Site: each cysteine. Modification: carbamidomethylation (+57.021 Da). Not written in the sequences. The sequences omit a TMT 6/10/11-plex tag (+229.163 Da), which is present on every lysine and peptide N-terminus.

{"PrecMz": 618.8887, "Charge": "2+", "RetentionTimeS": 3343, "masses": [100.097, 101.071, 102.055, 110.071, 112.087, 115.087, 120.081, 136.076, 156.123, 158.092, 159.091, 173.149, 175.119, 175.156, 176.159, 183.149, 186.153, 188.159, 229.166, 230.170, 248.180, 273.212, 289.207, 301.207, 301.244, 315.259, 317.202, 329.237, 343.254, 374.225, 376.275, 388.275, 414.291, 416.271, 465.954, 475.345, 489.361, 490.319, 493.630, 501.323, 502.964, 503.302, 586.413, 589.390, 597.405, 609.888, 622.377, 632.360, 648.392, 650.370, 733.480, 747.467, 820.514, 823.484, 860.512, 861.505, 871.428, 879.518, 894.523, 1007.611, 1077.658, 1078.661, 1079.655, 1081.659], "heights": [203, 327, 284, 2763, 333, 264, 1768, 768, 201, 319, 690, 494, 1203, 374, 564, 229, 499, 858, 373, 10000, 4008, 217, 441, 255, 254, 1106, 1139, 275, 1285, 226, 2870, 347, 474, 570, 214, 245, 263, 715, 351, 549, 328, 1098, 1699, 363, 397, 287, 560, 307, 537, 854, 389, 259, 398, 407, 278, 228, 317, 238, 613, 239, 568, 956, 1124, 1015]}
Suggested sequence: IASFVNK
Assignment confidence: high, 99%
Modifications: only the fixed ones; Elemental formula: C52[13C]8H99N11[15N]2O14; Calculated monoisotopic mass: 1235.7644 Da; Intensity explained: 41%; Backbone bonds with an ion: 6 of 6; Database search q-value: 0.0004; Protein match: Engulfment and cell motility 1 (ELMO1, A0A669B917); Residues: 184-190
Peak annotations: 120.08 -> F immonium, 230.17 -> whole tag, 315.26 -> a1, 343.25 -> b1, 376.28 -> y1, 414.29 -> b2, 490.32 -> y2, 501.32 -> b3, 589.39 -> y3, 609.89 -> prec-H2O++, 648.39 -> b4, 747.47 -> b5, 823.48 -> y5, 861.51 -> b6, 894.52 -> y6

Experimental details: Sampled organism(s): Oreochromis niloticus niloticus. The sample: fraction: 10. The protease here was trypsin. Setup: Q Exactive, HCD.